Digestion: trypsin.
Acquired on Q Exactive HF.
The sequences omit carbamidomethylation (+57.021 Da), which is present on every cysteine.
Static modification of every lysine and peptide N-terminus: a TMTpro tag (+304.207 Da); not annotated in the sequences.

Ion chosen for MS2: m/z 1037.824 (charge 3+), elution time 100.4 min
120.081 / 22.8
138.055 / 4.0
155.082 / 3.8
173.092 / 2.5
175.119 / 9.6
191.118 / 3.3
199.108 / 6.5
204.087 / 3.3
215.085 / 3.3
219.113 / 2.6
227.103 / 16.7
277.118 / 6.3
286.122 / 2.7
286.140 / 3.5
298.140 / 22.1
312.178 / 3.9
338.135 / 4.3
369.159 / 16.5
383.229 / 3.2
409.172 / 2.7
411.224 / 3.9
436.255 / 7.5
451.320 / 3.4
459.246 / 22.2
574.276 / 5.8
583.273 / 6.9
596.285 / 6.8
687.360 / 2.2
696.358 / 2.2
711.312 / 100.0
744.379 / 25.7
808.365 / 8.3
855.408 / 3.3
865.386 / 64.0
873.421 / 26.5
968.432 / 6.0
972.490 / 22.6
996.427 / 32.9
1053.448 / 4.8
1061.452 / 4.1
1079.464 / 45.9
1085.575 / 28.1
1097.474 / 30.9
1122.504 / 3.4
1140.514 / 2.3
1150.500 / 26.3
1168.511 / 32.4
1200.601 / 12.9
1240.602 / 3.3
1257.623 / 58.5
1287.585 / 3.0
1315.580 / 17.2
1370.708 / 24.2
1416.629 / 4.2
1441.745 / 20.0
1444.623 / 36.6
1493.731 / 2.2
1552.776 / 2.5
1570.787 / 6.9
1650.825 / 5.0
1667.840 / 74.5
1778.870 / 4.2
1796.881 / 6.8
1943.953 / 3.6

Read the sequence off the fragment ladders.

The precursor ion at m/z 1037.824 carries charge 3+, so its neutral mass is 3110.450 Da.

For the y series, read from the C-terminus and start from water plus a proton (19.018):
y1 175.119: +156.101 = R
y2 312.178: +137.059 = H
y3 459.246: +147.068 = F
y4 574.276: +115.030 = D
y5 687.360: +113.084 = L/I
y6 744.379: +57.019 = G
y7 873.421: +129.042 = E
y8 972.490: +99.069 = V
y9 1085.575: +113.085 = L/I
y10 1200.601: +115.026 = perhaps D
y11 1257.623: +57.022 = G
y12 1370.708: +113.085 = L/I
y13 1441.745: +71.037 = A
y14 1570.787: +129.042 = E
y15 1667.840: +97.053 = P
y16 1796.881: +129.041 = E
y17 1943.953: +147.072 = F
Going from the last y ion to the whole peptide (MH+): 1167.50 = an unresolved gap

Stepping through the b ions from the N-terminus, beginning from a proton (1.007):
b1 436.255: +435.248 = M with the terminal +304.21
b2 596.285: +160.030 = C(+57.02)
b3 711.312: +115.027 = D
b4 808.365: +97.053 = P
b5 865.386: +57.021 = G
b6 996.427: +131.041 = M
b7 1097.474: +101.047 = T
b8 1168.511: +71.037 = A
b9 1315.580: +147.069 = F
b10 1444.623: +129.043 = E

So far the sequence reads MCDPGMTAFEPEALG(115.026 Da)LVEGLDFHR, with masses in place of the unread parts. L is written for L/I.

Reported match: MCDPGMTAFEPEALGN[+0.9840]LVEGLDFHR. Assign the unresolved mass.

115.026 Da is N[+0.9840], whose residues add up to 115.027.
Its calculated mass is 3110.447 Da, and the precursor gives 3110.450.

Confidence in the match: high
Fragment matches: 711.312 is b3; 1667.840 is y15; 865.386 is b5; 1257.623 is y11; 1079.464 is b7-H2O; 1444.623 is b10; 996.427 is b6; 1168.511 is b8; 1097.474 is b7; 1085.575 is y9; 873.421 is y7; 1150.500 is b8-H2O; 744.379 is y6; 1370.708 is y12; 120.081 is immonium F; 972.490 is y8; 459.246 is y3; 298.140 is internal PEA; 1441.745 is y13; 1315.580 is b9; 227.103 is internal EP; 1200.601 is y10; 175.119 is y1; 808.365 is b4; 436.255 is b1; 583.273 is internal PEALGN[+0.9840]; 1570.787 is y14; 596.285 is b2; 1796.881 is y16; 199.108 is internal EP-CO; 277.118 is internal FE; 968.432 is a6; 574.276 is y4; 1650.825 is y15-NH3; 1416.629 is a10; 1778.870 is y16-H2O; 411.224 is internal PEAL; 312.178 is y2; 155.082 is internal PG; 1943.953 is y17; 286.140 is internal LGN[+0.9840]; 1240.602 is y11-NH3; 191.118 is internal AF-CO; 855.408 is y7-H2O; 1287.585 is a9; 286.122 is internal PGM; 219.113 is internal AF; 173.092 is internal TA; 1552.776 is y14-H2O; 1140.514 is a8; 687.360 is y5